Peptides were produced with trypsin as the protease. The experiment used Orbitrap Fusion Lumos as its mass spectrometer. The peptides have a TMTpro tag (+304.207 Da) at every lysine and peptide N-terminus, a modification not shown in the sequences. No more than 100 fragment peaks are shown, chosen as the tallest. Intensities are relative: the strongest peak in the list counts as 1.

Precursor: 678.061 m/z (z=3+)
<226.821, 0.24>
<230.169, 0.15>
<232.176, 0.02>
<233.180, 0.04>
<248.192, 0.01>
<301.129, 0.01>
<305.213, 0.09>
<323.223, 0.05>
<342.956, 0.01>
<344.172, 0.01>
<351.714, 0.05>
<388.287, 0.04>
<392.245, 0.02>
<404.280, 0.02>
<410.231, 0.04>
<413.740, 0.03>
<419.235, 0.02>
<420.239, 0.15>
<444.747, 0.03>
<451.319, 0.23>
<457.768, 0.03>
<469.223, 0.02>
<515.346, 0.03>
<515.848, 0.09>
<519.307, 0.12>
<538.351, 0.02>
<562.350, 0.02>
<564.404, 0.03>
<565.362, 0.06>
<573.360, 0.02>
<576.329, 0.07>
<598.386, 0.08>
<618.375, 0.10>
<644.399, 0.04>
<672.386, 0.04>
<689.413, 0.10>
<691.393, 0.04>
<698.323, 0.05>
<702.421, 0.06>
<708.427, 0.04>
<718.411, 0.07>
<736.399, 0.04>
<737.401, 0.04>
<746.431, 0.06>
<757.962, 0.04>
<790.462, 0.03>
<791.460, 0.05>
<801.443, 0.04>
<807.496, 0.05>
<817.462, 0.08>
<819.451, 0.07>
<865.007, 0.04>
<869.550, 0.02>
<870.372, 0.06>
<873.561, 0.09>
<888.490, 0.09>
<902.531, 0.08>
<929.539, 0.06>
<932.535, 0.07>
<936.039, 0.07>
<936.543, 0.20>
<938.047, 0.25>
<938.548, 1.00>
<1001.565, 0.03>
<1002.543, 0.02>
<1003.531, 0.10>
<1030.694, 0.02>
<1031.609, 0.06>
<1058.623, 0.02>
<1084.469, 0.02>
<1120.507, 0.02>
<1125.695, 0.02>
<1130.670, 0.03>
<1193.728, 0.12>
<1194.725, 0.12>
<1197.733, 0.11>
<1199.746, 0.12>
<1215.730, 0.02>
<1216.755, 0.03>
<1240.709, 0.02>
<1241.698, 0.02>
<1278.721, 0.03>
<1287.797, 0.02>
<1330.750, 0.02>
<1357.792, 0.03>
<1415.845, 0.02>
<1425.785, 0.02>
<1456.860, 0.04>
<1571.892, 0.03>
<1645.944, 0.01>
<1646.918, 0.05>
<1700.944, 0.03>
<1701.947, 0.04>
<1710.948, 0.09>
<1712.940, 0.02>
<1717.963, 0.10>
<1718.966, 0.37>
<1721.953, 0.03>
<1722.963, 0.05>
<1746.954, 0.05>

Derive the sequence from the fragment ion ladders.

The precursor at m/z 678.061 with charge 3+ has a neutral mass of 2031.161 Da.

y series from the C-terminal end, starting value H2O + H+ (19.018):
y1 451.319: +432.301 = K(+304.21)
y2 565.362: +114.043 = N
y3 702.421: +137.059 = H
y 888.490: +186.069 = maybe W, or A + D, or E + G; order not shown
y 1001.565: +113.075 = L/I
Going from the last y ion to the whole peptide (MH+): 1030.60 = a gap, not read here

Here is the b series, read from the N-terminus and starting from a proton (1.007):
b 718.411: +717.404 = a gap, not read here
b 819.451: +101.040 = T
b 932.535: +113.084 = L/I
b 1031.609: +99.074 = V
b 1215.730: +184.121 = maybe A + L/I; order not shown
b 1330.750: +115.020 = D
Between the last b ion and the whole peptide (MH+ - H2O): 683.41 = a gap, not read here

Given the precursor mass, the b ion at 1215.730 and the y ion at 888.490 break bonds that are 71.04 apart: A

Together the steps give [717.404 Da]TLVLADHNK, with each open stretch written as its mass. I and L are not distinguished.

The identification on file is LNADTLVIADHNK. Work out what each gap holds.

The gap of 717.404 is [+304.2071]-LNAD, calculated 717.398.
Calculated mass 2031.161 Da; observed 2031.161 Da.

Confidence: 0.99
Peaks accounted for: 451.32: y1; 565.36: y2; 702.42: y3; 351.71: y3^2+; 888.49: y5; 444.75: y5^2+; 1001.57: y6; 718.41: b4; 819.45: b5; 932.54: b6; 1031.61: b7; 1215.73: b9; 1330.75: b10; 801.44: b5-H2O; 1197.73: b9-H2O; 791.46: a5; 672.39: parent-NH3^3+; 305.21: whole tag
Likely co-fragmented peptide: DVVQAADKFK, 3+, precursor 678.41. Ions: 519.31: b2; 598.39: y2; 618.38: b3; 1003.53: b7; 1030.69: y3; 1216.76: y5; 1287.80: y6; 1415.85: y7